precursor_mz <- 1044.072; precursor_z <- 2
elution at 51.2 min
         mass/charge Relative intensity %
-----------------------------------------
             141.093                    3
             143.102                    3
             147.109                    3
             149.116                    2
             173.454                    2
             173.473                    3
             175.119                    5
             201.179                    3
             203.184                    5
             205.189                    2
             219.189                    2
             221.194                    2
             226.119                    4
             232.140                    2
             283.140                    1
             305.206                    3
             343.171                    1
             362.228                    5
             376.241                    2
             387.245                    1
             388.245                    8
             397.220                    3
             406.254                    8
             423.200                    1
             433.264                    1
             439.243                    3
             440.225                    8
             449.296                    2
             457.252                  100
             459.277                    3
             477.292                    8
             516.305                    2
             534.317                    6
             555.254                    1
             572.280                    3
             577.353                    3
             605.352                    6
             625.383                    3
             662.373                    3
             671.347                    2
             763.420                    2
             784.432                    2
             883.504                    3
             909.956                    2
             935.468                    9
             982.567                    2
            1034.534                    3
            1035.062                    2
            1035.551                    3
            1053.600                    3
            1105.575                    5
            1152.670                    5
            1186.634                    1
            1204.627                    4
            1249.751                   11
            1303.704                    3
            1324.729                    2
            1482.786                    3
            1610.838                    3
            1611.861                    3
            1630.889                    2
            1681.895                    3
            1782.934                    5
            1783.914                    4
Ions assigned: 175.12 is y1, 226.12 is PQ internal, 232.14 is y2, 283.14 is PQG internal, 343.17 is y3-NH3, 406.25 is b1, 439.24 is y4-H2O, 440.23 is y4-NH3, 449.30 is a2, 457.25 is y4, 477.29 is b2, 516.31 is b3-H2O, 534.32 is b3, 555.25 is y5-NH3, 572.28 is y5, 605.35 is b4, 662.37 is b5, 671.35 is y6, 763.42 is b6, 784.43 is y7, 883.50 is y8, 935.47 is b8, 982.57 is y9, 1034.53 is b9, 1035.06 is parent-H2O²⁺, 1035.55 is parent-NH3²⁺, 1053.60 is y10, 1105.58 is b10, 1152.67 is y11, 1186.63 is b11-H2O, 1204.63 is b11, 1303.70 is b12, 1324.73 is y13, 1482.79 is y15, 1610.84 is y17, 1630.89 is b15, 1681.90 is y18
Match: (itraq8)-TAGAGTGDVAVVIVDPQGR
Posterior probability: 99%
PTMs: an iTRAQ 8-plex tag on the N-terminus
Intensity explained: 72%
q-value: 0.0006
Observed mass: 2086.129 Da
Termini: one end was not made by the enzyme
Order not shown by the fragments: G7-D8, P16-Q17

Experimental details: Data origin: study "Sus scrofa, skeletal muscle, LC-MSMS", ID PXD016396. Sample from Sus scrofa domesticus. Sample details: run type: fraction series; strain: Duroc x Landrace x Large White crossbred; material: longissimus dorsi skeletal muscle; multiplexed diets: control (1.31% lysine), lysine deficiency (0.83% lysine), lysine rescue, pooled reference; fraction: 14. Proteins were proteolysed with trypsin. The mass spectrometer used was Orbitrap Fusion, with HCD as the fragmentation method.